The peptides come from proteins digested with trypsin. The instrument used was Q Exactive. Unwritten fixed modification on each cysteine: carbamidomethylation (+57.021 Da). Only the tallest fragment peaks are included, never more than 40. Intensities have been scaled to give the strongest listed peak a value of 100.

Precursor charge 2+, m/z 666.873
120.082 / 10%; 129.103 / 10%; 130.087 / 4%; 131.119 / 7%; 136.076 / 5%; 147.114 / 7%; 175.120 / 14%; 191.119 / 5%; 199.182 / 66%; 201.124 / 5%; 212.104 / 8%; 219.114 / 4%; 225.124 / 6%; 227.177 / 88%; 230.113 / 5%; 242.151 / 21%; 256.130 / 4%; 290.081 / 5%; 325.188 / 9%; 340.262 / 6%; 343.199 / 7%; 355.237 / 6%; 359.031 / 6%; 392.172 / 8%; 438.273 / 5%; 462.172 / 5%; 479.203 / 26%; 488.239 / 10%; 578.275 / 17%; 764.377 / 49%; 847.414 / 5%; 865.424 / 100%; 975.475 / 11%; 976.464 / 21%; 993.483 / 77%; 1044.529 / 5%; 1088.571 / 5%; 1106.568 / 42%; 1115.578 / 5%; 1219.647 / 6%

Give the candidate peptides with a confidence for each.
{"ILIQTVSVSGCR": "99%"}

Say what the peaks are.
y1+ 175.120, y3+ 392.172, y4+ 479.203, y5+ 578.275, y7+ 764.377, y8+ 865.424, y9+ 993.483, y10+ 1106.568, y11+ 1219.647, b2+ 227.177, b3+ 340.262, y8-H2O+ 847.414, y9-H2O+ 975.475, y9-NH3+ 976.464, y9-H2O++ 488.239, a2+ 199.182, int(TV) 201.124, int(QT-H2O) 212.104, int(QT) 230.113, int(IQ) 242.151, int(IQT-H2O) 325.188, int(IQT) 343.199, int(LIQ) 355.237

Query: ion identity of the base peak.
The peak at m/z 865.424 is assigned to y8+, which represents the last 8 residues (TVSVSGCR), charge 1+.

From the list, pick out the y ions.
y1, y3, y4, y5, y7, y8, y9, y10 and y11.